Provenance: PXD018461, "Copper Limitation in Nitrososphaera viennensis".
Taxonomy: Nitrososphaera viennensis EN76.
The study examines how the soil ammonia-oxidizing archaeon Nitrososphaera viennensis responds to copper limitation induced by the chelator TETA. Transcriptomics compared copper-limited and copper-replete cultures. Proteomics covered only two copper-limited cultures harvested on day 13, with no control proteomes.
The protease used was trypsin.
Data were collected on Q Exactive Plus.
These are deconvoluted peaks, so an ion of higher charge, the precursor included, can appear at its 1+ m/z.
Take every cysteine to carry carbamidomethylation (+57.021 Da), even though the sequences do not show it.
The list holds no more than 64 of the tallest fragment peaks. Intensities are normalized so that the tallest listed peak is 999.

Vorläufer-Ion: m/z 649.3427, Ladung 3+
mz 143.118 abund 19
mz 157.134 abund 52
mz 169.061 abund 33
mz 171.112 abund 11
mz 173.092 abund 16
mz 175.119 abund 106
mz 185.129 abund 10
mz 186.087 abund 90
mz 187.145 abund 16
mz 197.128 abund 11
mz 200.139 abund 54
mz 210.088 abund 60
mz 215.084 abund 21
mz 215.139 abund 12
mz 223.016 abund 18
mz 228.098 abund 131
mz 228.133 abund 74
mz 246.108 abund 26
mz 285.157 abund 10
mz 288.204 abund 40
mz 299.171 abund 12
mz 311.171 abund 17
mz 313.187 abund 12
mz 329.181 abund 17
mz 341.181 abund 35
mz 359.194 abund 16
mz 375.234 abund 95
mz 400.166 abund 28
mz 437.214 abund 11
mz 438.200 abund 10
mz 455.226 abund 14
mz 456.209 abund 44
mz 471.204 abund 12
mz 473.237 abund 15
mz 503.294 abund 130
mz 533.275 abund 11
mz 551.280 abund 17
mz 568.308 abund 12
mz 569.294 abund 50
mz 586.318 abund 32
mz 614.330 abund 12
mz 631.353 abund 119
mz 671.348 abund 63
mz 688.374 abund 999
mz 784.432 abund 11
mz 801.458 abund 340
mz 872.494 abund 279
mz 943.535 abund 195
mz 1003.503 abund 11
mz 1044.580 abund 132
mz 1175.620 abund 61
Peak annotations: {"175.119": "y1", "288.204": "y2", "375.234": "y3", "503.294": "y4", "631.353": "y5", "688.374": "y6", "801.458": "y7", "872.494": "y8", "943.535": "y9", "1044.580": "y10", "1175.620": "y11", "246.108": "b3", "359.194": "b4", "473.237": "b5", "586.318": "b6", "614.330": "y5-17", "671.348": "y6-17", "784.432": "y7-17", "228.098": "b3-18", "341.181": "b4-18", "455.226": "b5-18", "456.209": "b5-17", "568.308": "b6-18", "569.294": "b6-17", "143.118": "IG-28 internal", "157.134": "AL-28 internal", "171.112": "IG internal", "173.092": "TA internal", "185.129": "AL internal", "186.087": "GQ internal", "187.145": "TL-28 internal", "197.128": "TL-18 internal", "200.139": "LN-28 internal", "215.139": "TL internal", "228.133": "LN internal", "285.157": "NIG internal", "299.171": "IGQ internal", "311.171": "TLN-18 internal", "313.187": "AALG internal", "329.181": "TLN internal"}
Sequence: GSTLNIGQMTAALGQQSIR
Assignment confidence: firm
Calculated mass: 1945.0051 Da
Precursor error: +0.6 ppm
Explained intensity: 94%
Bonds covered: 15 of 18
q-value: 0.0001
Protein's organism: Nitrososphaera viennensis
Precursor neutral mass: 1945.006 Da
Residues whose order the peaks leave open: G1-T3, G7-Q8